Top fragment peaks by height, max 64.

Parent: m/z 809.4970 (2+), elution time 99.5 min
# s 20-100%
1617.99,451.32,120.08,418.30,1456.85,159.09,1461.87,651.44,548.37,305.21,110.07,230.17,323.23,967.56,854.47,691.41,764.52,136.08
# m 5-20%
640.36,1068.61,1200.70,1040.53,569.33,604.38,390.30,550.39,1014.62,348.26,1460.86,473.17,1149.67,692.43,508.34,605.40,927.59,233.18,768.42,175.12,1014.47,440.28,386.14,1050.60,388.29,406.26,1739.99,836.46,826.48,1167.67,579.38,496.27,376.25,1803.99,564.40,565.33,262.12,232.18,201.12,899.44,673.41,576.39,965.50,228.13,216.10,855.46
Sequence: [+304.2071]-LWSYLTVK[+304.2071] (near certain, 99%)
Formula: C66[13C]14H126N12[15N]4O18
Share of listed intensity explained: 52%
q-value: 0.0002
Protein match: Inter-alpha-trypsin inhibitor heavy chain 5 (Itih5, M0RAR2)
Peak identities:
ion	m/z
parent	1617.99
y1	451.32
b1	418.30
imm W	159.09
y3	651.44
tag ion	305.21
b5	967.56
b4	854.47
b3	691.41
y4	764.52
imm Y	136.08
b6	1068.61
y7	1200.70
b2	604.38
a1	390.30
y2	550.39
y6	1014.62
b7-H2O	1149.67
y5	927.59
b6-H2O	1050.60
b4-H2O	836.46
a4	826.48
b7	1167.67
internal TV	201.12
b3-H2O	673.41
a2	576.39

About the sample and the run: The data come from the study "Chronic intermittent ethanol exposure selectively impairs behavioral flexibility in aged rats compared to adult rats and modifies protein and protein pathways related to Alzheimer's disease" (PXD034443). The sample under study is from Rattus norvegicus. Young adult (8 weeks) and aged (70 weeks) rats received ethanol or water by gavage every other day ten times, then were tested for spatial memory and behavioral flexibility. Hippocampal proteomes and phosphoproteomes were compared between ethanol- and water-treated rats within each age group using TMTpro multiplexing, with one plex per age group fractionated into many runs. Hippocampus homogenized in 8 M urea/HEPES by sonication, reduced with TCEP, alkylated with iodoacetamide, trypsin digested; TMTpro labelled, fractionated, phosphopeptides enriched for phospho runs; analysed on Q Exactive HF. Protein digestion was performed with trypsin. The measurements were made on Q Exactive HF.